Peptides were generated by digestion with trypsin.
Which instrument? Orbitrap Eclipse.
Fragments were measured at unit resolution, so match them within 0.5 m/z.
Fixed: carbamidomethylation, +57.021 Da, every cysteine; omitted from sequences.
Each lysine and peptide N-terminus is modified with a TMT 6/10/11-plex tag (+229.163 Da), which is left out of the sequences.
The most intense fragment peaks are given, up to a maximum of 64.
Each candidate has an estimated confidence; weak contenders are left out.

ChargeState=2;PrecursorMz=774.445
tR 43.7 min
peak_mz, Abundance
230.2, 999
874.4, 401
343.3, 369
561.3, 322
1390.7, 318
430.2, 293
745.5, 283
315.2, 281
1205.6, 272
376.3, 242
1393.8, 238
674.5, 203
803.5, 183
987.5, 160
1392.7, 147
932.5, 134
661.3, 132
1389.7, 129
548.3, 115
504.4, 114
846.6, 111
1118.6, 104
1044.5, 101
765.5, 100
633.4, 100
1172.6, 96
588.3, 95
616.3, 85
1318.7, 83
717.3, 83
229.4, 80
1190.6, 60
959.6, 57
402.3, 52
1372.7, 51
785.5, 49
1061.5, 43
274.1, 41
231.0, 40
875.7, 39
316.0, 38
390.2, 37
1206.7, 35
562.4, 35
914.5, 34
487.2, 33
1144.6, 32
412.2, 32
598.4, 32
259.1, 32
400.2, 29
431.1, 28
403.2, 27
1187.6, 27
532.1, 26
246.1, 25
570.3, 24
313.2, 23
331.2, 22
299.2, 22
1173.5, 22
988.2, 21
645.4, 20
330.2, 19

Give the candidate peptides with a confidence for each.
LSWEELGQK
Confidence: confident
Runners-up: none

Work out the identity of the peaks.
{"376.3": "y1", "504.4": "y2", "561.3": "y3", "674.5": "y4", "803.5": "y5", "932.5": "y6", "1118.6": "y7", "1205.6": "y8", "343.3": "b1", "430.2": "b2", "616.3": "b3", "745.5": "b4", "874.4": "b5", "987.5": "b6", "1044.5": "b7", "1172.6": "b8", "487.2": "y2-NH3", "785.5": "y5-H2O", "914.5": "y6-H2O", "1187.6": "y8-H2O", "412.2": "b2-H2O", "598.4": "b3-H2O", "315.2": "a1", "588.3": "a3", "959.6": "a6", "1144.6": "a8", "765.5": "prec-H2O++", "431.1": "b2 iso1", "562.4": "y3 iso1", "1173.5": "b8 iso1", "1206.7": "y8 iso1"}